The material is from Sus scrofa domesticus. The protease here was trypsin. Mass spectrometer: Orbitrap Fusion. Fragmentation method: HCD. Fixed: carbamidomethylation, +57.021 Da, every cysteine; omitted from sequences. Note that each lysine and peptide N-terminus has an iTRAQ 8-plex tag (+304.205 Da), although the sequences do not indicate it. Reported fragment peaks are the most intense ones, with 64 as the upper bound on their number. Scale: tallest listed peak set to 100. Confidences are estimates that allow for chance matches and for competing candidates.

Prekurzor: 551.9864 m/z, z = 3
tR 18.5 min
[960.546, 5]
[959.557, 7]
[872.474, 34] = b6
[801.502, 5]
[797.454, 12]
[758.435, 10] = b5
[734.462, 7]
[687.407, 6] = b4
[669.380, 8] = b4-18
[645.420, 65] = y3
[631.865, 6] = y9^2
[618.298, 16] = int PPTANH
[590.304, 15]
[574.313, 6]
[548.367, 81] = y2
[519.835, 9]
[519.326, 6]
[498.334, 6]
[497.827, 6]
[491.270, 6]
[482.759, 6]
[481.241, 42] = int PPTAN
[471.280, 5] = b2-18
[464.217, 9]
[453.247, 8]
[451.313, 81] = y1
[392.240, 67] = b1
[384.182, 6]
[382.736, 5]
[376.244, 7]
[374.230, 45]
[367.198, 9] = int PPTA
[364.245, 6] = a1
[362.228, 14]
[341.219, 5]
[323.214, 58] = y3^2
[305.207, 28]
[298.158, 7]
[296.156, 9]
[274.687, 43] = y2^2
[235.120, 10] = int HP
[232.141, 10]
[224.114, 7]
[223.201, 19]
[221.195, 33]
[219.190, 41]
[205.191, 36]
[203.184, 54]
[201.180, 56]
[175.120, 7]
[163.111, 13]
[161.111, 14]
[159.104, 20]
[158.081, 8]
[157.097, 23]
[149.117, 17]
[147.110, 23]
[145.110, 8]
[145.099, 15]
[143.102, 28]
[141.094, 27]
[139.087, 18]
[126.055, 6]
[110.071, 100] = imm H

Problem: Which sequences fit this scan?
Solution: SPPTANHPPK
ID confidence: 99%

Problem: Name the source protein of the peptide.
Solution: RCSD domain containing 1 (RCSD1, A0A8D1GXR9), residues 194 to 203 (other genes whose proteins hold it: 8).

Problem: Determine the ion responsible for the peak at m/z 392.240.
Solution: Ion: b1. m/z: 392.240. Corresponds to the first residue (S), charge 1+.

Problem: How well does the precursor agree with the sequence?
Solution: Theoretical m/z 551.9893; mass error -5.2 ppm.

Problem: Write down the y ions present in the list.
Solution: y1, y2, y3 and y9.